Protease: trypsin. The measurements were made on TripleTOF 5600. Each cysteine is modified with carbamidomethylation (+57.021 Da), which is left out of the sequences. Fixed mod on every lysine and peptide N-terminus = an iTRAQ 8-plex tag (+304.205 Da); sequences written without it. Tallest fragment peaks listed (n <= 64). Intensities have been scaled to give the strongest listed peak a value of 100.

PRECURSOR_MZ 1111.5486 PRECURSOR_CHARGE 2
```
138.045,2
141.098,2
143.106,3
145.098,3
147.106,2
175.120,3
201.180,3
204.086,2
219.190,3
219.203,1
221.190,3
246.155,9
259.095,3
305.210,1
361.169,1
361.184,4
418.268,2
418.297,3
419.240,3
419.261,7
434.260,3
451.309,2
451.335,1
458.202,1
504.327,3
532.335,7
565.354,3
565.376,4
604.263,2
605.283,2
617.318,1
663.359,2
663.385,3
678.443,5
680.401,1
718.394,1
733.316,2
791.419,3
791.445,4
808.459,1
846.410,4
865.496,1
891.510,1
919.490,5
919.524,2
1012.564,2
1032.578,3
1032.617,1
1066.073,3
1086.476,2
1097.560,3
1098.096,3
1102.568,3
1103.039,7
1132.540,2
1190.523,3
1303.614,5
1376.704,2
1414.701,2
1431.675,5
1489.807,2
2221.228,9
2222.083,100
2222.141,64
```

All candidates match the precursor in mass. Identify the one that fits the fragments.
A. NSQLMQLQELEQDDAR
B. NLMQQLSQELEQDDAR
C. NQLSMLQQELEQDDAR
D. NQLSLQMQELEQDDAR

Selected: B, NLMQQLSQELEQDDAR. Looking at matched b and y ions, we get 9 for A, 17 for B, 9 for C and 9 for D.

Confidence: confident
Annotation: {"y1": 175.120, "y2": 246.155, "intact tag": 305.210, "y3": 361.184, "b1": 419.261, "y4-H2O": 458.202, "a2": 504.327, "b2": 532.335, "y5": 604.263, "b3": 663.385, "y6": 733.316, "b4": 791.445, "y7": 846.410, "a5": 891.510, "b5": 919.490, "b6": 1032.578, "y9-NH3": 1086.476, "precursor-H2O²⁺": 1102.568, "precursor-NH3²⁺": 1103.039, "y10": 1190.523, "y11": 1303.614, "b9": 1376.704, "y12-NH3": 1414.701, "y12": 1431.675, "b10": 1489.807, "precursor": 2222.083}